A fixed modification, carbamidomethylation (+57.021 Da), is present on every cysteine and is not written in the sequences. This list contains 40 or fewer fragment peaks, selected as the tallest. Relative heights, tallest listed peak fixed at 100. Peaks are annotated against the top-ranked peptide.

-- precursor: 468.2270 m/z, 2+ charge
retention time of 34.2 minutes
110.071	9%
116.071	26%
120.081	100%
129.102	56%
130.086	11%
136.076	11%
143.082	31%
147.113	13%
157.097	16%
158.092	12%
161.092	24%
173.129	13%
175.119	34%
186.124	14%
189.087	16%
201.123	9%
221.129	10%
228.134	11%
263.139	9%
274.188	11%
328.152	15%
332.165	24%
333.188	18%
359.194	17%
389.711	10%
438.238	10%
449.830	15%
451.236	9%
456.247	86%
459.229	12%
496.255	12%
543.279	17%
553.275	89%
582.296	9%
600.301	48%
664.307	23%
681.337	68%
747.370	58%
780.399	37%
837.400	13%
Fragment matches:
m/z 147.113: y(1)
m/z 359.194: y(3)
m/z 456.247: y(4)
m/z 543.279: y(5)
m/z 600.301: y(6)
m/z 747.370: y(7)
m/z 189.087: b(2)
m/z 129.102: y(1)-18
m/z 130.086: y(1)-17
m/z 438.238: y(4)-18
m/z 263.139: y(5)-18(2+)
m/z 582.296: y(6)-18
m/z 161.092: a(2)
m/z 120.081: imm. F
Top candidate: STFGSPPDK
Certainty: 0.99
Modified residues: none | Chemical formula: C41H62N10O15 | Precursor error: -0.2 ppm | Backbone bonds with an ion: 6 of 8 | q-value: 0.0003 | Species: Mycobacterium tuberculosis | Neutral mass: 934.439 Da | Stretches of unproven order: S1-T2, P7-D8
Probably co-isolated: GVVQGYSAR (2+), giving b(2) 157.097, y(1) 175.119, y(3) 333.188, y(4) 496.255, y(5) 553.275, y(6) 681.337, y(7) 780.399

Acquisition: This sample is of Mycobacterium tuberculosis H37Rv origin. Digest: trypsin. For these measurements the instrument was Orbitrap Eclipse.